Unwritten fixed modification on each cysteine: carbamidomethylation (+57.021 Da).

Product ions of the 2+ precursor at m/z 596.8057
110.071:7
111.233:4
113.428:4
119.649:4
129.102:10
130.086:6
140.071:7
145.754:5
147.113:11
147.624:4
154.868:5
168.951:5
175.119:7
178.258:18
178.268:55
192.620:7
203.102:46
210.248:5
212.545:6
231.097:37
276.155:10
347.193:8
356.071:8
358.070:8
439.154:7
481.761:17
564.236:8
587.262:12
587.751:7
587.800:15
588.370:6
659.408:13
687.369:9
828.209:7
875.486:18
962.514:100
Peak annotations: y1 147.113; y2 276.155; y3 347.193; y5 588.370; y6 659.408; y8 875.486; y9 962.514; y9²⁺ 481.761; b2 231.097; y1-H2O 129.102; y1-NH3 130.086; a2 203.102; precursor-H2O²⁺ 587.800
Best hit: TESSEALKAEK (firm, 99%)
Formula: C49H85N13O21; Monoisotopic mass: 1191.5983 Da; Mass error: -1.2 ppm; Intensity explained: 59%; Bonds covered: 7 of 10; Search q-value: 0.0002; Precursor neutral mass: 1191.597 Da; Order taken from the database: T1-E2, S4-E5, L7-K8

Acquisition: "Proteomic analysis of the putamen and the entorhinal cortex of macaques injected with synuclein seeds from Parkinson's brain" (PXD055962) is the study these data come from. The sample: organism: Papio (baboon). Protease for the digest: trypsin. MS2 spectra: HCD, acquired on Orbitrap Fusion Lumos.